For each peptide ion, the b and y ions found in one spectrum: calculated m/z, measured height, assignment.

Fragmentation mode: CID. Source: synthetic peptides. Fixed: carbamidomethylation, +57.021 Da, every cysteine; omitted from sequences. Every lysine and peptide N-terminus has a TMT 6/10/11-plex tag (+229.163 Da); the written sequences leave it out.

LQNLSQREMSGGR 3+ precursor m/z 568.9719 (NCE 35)
175.1190   7.1 y1 | 289.1619   7.1 y3 | 343.2543   21.4 b1 | 376.1939   50.0 y4 | 396.6927   7.1 y7^2 |
460.7220   14.3 y8^2 | 471.3128   35.7 b2 | 504.2380   14.3 y9^2 | 507.2344   57.1 y5 | 535.3194   50.0 b7^2 |
560.7800   14.3 y10^2 | 585.3558   100.0 b3 | 599.8407   50.0 b8^2 | 617.8015   21.4 y11^2 | 636.2770   50.0 y6 |
665.3610   35.7 b9^2 | 681.8307   64.3 y12^2 | 698.4398   42.8 b4 | 708.8770   35.7 b10^2 | 737.3877   50.0 b11^2 |
765.8984   100.0 b12^2 | 785.4719   28.6 b5 | 913.5305   7.1 b6

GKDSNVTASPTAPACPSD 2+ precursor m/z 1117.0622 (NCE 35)
478.1602   12.9 y4 | 644.4496   3.2 b2 | 646.2501   66.1 y6 | 659.8720   9.7 b9^2 | 708.3984   3.2 b10^2 |
717.2872   14.5 y7 | 758.9222   16.1 b11^2 | 759.4765   38.7 b3 | 794.4408   45.2 b12^2 | 818.3349   3.2 y8 |
842.9672   6.5 b13^2 | 846.5085   1.6 b4 | 878.4857   12.9 b14^2 | 915.3876   62.9 y9 | 958.5010   62.9 b15^2 |
960.5515   14.5 b5 | 973.9700   8.1 y17^2 | 1002.4197   32.3 y10 | 1007.0274   6.5 b16^2 | 1050.5435   32.3 b17^2 |
1059.6199   48.4 b6 | 1073.4568   25.8 y11 | 1160.6676   12.9 b7 | 1174.5045   3.2 y12 | 1231.7047   33.9 b8 |
1273.5729   4.8 y13 | 1318.7367   67.7 b9 | 1415.7894   1.6 b10 | 1474.6478   6.5 y15 | 1516.8372   17.7 b11 |
1587.8743   100.0 b12 | 1589.6748   3.2 y16 | 1755.9641   6.5 b14 | 1915.9948   3.2 b15

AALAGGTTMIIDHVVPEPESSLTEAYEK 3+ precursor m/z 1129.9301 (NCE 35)
372.2444   6.0 b2 | 376.2757   9.0 y1 | 485.3285   5.0 b3 | 505.3183   3.0 y2 | 541.8002   3.0 y7^2 |
556.3656   6.0 b4 | 613.3871   8.0 b5 | 628.8322   3.0 y9^2 | 668.3817   5.0 y3 | 670.4086   3.0 b6 |
739.4188   9.0 y4 | 741.8799   76.0 y11^2 | 771.4562   7.0 b7 | 790.9370   68.0 b14^2 | 806.4012   3.0 y12^2 |
840.4713   100.0 b15^2 | 854.9276   20.0 y13^2 | 868.4614   6.0 y5 | 872.5039   7.0 b8 | 888.9976   2.0 b16^2 |
904.4618   7.0 y14^2 | 953.5189   22.0 b17^2 | 969.5090   11.0 y6 | 1002.0453   4.0 b18^2 | 1003.5444   14.0 b9 |
1022.5255   11.0 y16^2 | 1066.5667   13.0 b19^2 | 1080.0389   9.0 y17^2 | 1082.5931   6.0 y7 | 1110.0826   4.0 b20^2 |
1116.6284   12.0 b10 | 1169.6251   3.0 y8 | 1193.1229   1.0 y19^2 | 1210.1406   4.0 b22^2 | 1229.7125   15.0 b11 |
1256.6571   6.0 y9 | 1258.6432   1.0 y20^2 | 1260.6646   2.0 b23^2 | 1309.1671   2.0 y21^2 | 1325.1858   4.0 b24^2 |
1344.7395   40.0 b12 | 1360.7043   4.0 b25^2 | 1385.6997   3.0 y10 | 1388.2017   3.0 y23^2 | 1416.7124   7.0 y24^2 |
1452.2310   3.0 y25^2 | 1481.7983   4.0 b13 | 1482.7526   23.0 y11 | 1506.7573   3.0 b27^2 | 1508.7729   2.0 y26^2 |
1544.2915   2.0 y27^2 | 1580.8668   4.0 b14 | 1611.7952   3.0 y12 | 1679.9352   7.0 b15 | 1708.8479   82.0 y13 |
1807.9163   17.0 y14 | 1906.9847   4.0 y15

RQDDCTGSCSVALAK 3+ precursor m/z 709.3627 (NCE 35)
315.1821   14.0 b3^2 | 316.2206   2.0 y4^2 | 372.6955   25.0 b4^2 | 376.2757   20.0 y1 | 386.2713   2.0 b1 |
447.3128   45.0 y2 | 452.7108   1.0 b5^2 | 489.2862   2.0 y7^2 | 503.2347   4.0 b6^2 | 514.3299   1.0 b2 |
531.7454   7.0 b7^2 | 532.8022   3.0 y8^2 | 560.3969   40.0 y3 | 561.3129   9.0 y9^2 | 575.2614   6.0 b8^2 |
611.8368   1.0 y10^2 | 629.3568   9.0 b3 | 631.4340   66.0 y4 | 655.2767   13.0 b9^2 | 691.8521   2.0 y11^2 |
698.7928   14.0 b10^2 | 730.5024   10.0 y5 | 744.3838   9.0 b4 | 748.3270   54.0 b11^2 | 749.3656   7.0 y12^2 |
783.8455   100.0 b12^2 | 817.5345   12.0 y6 | 840.3876   48.0 b13^2 | 875.9061   22.0 b14^2 | 904.4144   2.0 b5 |
977.5651   5.0 y7 | 1062.4835   2.0 b7 | 1064.5972   1.0 y8 | 1121.6187   2.0 y9 | 1149.5156   2.0 b8 |
1382.6969   6.0 y11 | 1497.7239   4.0 y12